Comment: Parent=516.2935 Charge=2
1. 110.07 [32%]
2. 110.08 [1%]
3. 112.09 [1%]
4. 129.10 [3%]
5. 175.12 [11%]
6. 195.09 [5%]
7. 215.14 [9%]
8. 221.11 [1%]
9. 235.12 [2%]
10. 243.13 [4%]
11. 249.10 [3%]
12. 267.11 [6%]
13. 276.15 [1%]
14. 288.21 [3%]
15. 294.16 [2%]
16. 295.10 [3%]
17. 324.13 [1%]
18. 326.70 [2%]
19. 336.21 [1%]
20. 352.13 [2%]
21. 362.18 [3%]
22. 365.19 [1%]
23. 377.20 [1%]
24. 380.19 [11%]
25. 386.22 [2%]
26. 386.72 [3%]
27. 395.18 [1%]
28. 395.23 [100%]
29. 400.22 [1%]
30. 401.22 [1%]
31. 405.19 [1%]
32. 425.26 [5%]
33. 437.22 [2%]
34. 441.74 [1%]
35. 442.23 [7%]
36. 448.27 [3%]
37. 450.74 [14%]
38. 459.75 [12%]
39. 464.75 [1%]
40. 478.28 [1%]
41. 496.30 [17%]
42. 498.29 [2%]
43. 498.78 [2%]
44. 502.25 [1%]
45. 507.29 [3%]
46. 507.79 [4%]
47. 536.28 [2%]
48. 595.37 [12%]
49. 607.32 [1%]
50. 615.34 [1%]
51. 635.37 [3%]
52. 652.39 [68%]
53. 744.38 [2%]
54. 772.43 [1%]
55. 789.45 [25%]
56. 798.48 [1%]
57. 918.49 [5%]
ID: IEHGVAHIR (near certain, 99%)
Chemical formula: C45H74N16O12 | Monoisotopic mass: 1030.5672 Da | Precursor mass error: +5.1 ppm | Matched intensity: 88% | Bond coverage: 8 of 8 | Source protein: Small ribosomal subunit protein uS11 (rpsK, A0A1M6GA75) | Observed mass: 1030.572 Da | Residues the ladder does not order: none
Peak assignments:
395.23: y7(2+)
652.39: y6
110.07: imm. H
789.45: y7
496.30: y4
450.74: y8-18(2+)
459.75: y8(2+)
595.37: y5
380.19: b3
175.12: y1
215.14: a2
267.11: int. EH
918.49: y8
195.09: int. HG
425.26: y3
243.13: b2
249.10: int. EH-18
386.72: y7-17(2+)
288.21: y2
362.18: b3-18
507.29: precursor-18(2+)
635.37: y6-17
437.22: b4
744.38: b7
536.28: b5
294.16: int. HGV
326.70: y6(2+)
365.19: int. HGVA
324.13: int. EHG
772.43: y7-17
607.32: b6
112.09: imm. R-17

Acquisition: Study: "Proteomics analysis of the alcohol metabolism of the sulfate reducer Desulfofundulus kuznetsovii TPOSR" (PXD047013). Derived from Desulfofundulus sp. TPOSR. Protease used: trypsin. How were the spectra acquired? On Orbitrap Exploris 480, using HCD.